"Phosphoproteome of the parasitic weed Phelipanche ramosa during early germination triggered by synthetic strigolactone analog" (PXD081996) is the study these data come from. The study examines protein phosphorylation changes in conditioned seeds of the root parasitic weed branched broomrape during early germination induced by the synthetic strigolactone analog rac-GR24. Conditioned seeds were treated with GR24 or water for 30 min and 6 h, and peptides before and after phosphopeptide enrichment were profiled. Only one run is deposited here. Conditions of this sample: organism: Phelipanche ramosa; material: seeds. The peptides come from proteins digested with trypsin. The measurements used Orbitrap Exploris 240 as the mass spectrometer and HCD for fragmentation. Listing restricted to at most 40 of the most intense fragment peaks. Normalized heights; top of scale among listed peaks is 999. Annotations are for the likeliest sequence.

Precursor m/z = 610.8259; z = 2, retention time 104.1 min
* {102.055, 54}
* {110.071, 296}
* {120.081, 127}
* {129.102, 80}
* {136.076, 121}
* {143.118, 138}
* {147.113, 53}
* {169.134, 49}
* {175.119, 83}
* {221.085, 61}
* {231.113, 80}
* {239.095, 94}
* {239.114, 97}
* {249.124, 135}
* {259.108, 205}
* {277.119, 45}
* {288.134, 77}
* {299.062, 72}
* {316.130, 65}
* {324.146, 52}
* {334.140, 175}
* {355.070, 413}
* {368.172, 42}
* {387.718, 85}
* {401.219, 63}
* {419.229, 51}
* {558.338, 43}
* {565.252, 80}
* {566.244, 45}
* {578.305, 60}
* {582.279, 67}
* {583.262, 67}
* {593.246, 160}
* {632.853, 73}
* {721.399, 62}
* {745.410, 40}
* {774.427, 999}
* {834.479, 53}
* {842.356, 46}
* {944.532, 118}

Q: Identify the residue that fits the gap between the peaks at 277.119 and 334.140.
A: The gap equals 57.021 and corresponds to glycine (G), which has a residue mass of 57.021.

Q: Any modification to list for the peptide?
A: No, none.

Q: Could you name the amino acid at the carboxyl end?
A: It is arginine (R).

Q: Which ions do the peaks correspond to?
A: y1 +R 175.12; y4 +QFQ 578.31; y6 +PV 774.43; y6^2 387.72; y8 +GI 944.53; b2 +EF 277.12; b3 +G 334.14; b2-H2O 259.11; b3-H2O 316.13; a1 102.06; a2 249.12; imm. F 120.08

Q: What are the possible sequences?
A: EFGIPVQFQR (98%)

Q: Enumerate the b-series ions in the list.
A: b2 and b3.

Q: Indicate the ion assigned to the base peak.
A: m/z 774.427 is y6: the last 6 residues (PVQFQR), charge 1+.

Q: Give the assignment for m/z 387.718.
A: The ion at m/z 387.718 is y6^2, corresponding to the last 6 residues (PVQFQR), charge 2+.

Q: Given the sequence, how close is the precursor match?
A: The deviation from the calculated m/z of 610.8248 is +1.9 ppm.